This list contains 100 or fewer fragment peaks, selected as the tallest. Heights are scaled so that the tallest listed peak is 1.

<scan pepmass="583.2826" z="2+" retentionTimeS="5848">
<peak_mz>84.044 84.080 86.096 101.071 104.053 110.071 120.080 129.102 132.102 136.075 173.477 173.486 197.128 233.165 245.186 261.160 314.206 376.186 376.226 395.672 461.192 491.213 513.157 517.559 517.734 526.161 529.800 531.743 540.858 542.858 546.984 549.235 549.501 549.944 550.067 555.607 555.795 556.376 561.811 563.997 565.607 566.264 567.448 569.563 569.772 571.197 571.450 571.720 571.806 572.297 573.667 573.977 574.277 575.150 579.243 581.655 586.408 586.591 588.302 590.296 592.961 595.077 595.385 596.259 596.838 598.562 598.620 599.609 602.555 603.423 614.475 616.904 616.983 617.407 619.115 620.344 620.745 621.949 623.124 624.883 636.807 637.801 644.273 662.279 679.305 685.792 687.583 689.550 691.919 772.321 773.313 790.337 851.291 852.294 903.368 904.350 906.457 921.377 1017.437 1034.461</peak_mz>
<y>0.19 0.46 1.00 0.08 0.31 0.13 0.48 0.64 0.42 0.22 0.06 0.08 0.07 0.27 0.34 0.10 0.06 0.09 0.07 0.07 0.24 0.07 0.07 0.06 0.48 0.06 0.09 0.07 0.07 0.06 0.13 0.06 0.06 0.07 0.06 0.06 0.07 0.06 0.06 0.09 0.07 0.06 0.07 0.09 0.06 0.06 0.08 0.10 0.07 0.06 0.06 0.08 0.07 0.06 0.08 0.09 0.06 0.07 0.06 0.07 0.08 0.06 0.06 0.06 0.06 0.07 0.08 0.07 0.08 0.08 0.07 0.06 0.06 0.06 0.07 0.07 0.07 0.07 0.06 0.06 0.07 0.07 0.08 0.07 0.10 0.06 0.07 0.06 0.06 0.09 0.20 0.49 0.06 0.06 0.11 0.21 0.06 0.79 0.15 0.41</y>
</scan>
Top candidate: FLDDGNQMLL
Confidence: high
Mods: none
Formula: C51H80N12O17S
Source protein: Cytoplasmic dynein 2 heavy chain 1 (DYNC2H1, Q8NCM8)
Location: 42-51
Protein's organism: Homo sapiens
Fragment matches:
86.096 imm. L/I
921.377 b_8+
790.337 b_7+
120.080 imm. F
132.102 y_1+
1034.461 b_9+
245.186 y_2+
104.053 imm. M
233.165 a_2+
904.350 b_8-NH3+
773.313 b_7-NH3+
84.044 imm. Q-NH3
1017.437 b_9-NH3+
903.368 b_8-H2O+
261.160 b_2+
376.186 b_3+
772.321 b_7-H2O+
644.273 b_6-H2O+
101.071 imm. Q
574.277 parent-H2O++
376.226 y_3+
662.279 b_6+
491.213 b_4+

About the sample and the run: The sample was sourced from Homo sapiens. Recorded for this sample: run type: fraction series; strain: SK-N-MC expressing HLA-A*02:01; material: cells; health: Ewing sarcoma; treatment: interferon gamma; dose: 100 IU/mL; time: 24 h; extract: HLA class I peptides (bb7.2 immunoprecipitation); fraction: 7. Peptides analyzed as is, no protease digest. Fragmentation: HCD; instrument: Orbitrap Fusion.